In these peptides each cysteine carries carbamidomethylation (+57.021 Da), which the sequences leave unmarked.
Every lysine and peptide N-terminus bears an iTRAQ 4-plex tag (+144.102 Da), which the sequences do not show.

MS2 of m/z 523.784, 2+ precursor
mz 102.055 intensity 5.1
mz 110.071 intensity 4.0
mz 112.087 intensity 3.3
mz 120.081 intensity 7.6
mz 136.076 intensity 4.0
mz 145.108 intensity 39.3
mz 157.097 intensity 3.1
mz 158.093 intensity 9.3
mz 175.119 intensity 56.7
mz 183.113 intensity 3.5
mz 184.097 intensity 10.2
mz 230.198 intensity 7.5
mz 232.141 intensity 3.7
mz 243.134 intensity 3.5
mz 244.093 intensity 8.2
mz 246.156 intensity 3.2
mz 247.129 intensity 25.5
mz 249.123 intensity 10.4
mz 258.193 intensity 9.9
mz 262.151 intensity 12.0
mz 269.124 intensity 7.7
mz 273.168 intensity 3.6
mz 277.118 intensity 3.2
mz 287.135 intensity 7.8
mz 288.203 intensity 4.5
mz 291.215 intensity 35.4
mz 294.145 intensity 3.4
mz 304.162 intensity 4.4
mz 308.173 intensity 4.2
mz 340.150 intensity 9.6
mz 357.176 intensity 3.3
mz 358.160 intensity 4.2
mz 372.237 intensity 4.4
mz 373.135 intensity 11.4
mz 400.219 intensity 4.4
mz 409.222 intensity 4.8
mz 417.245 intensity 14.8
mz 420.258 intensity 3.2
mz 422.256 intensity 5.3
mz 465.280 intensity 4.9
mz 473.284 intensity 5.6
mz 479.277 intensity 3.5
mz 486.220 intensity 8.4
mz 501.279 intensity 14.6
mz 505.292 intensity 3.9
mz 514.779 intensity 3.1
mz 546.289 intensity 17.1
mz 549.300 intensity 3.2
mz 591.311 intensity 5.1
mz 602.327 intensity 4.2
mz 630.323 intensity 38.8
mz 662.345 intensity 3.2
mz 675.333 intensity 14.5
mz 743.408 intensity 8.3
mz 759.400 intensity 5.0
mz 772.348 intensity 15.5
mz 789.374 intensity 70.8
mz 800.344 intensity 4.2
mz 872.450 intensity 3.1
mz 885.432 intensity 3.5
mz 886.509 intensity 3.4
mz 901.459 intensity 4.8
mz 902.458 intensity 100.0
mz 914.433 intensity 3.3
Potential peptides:
#1 INEEIER (prob. 0.70)
#2 LNEELER (prob. 0.30)
These differ only by I and L, which have the same mass.
Measured neutral mass: 1045.553 Da
Ions assigned for the first candidate: 789.374 = y6+, 175.119 = y1+, 145.108 = tag ion, 630.323 = b4+, 546.289 = y4+, 772.348 = y6-NH3+, 417.245 = y3+, 501.279 = b3+, 675.333 = y5+, 373.135 = internal NEE, 258.193 = b1+, 158.093 = y1-NH3+, 486.220 = internal NEEI, 743.408 = b5+, 244.093 = internal NE, 287.135 = y2-NH3+, 230.198 = a1+, 473.284 = a3+, 102.055 = E immonium, 304.162 = y2+, 400.219 = y3-NH3+, 372.237 = b2+, 602.327 = a4+, 243.134 = internal EI, 112.087 = R-NH3 immonium, 514.779 = prec-H2O++, 872.450 = b6+

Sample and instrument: The sample is from Mus musculus. The digesting enzyme was trypsin. Acquisition was done on Q Exactive.